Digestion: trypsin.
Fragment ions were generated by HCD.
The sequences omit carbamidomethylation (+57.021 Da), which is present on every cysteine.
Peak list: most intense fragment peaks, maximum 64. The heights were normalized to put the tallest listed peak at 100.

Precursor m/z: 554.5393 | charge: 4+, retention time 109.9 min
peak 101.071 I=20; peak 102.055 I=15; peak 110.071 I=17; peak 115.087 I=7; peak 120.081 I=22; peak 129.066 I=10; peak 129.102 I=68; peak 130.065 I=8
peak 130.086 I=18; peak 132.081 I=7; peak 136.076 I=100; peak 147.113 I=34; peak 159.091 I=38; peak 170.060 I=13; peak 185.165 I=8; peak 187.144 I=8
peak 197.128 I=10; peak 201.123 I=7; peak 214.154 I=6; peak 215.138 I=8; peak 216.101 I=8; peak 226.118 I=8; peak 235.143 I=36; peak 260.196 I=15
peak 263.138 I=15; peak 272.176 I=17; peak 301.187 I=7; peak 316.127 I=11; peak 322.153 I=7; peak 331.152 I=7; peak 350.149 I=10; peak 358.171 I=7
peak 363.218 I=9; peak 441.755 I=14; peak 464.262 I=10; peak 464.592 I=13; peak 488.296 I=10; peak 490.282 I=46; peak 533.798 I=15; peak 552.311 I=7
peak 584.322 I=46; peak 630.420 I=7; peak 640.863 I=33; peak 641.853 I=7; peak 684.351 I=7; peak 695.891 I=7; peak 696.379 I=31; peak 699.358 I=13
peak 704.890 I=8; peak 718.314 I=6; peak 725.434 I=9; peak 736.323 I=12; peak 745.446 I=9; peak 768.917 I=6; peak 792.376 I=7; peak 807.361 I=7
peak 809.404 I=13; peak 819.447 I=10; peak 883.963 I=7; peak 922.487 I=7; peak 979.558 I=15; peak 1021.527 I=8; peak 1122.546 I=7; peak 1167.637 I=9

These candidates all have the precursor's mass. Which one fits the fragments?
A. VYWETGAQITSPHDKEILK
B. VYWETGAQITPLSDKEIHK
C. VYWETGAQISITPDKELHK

Choice A (VYWETGAQITSPHDKEILK).

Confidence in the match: 0.99
Peak annotations: 101.071 [immonium Q]; 102.055 [immonium E]; 110.071 [immonium H]; 129.066 [int. GA]; 129.102 [y1-H2O]; 130.086 [y1-NH3]; 136.076 [immonium Y]; 147.113 [y1]; 159.091 [immonium W]; 187.144 [y3^2]; 197.128 [int. IT-H2O]; 215.138 [int. IT]; 235.143 [a2]; 260.196 [y2]; 263.138 [b2]; 316.127 [int. WE]; 322.153 [int. SPH]; 350.149 [int. YW]; 358.171 [int. TGAQ]; 441.755 [y7^2]; 490.282 [y8^2]; 533.798 [y9^2]; 584.322 [y10^2]; 630.420 [y5]; 640.863 [y11^2]; 695.891 [y12-H2O^2]; 696.379 [y12-NH3^2]; 704.890 [y12^2]; 718.314 [b6-H2O]; 736.323 [b6]; 745.446 [y6]; 768.917 [y14^2]; 807.361 [b7]; 819.447 [y15^2]; 883.963 [y16^2]; 979.558 [y8]; 1167.637 [y10]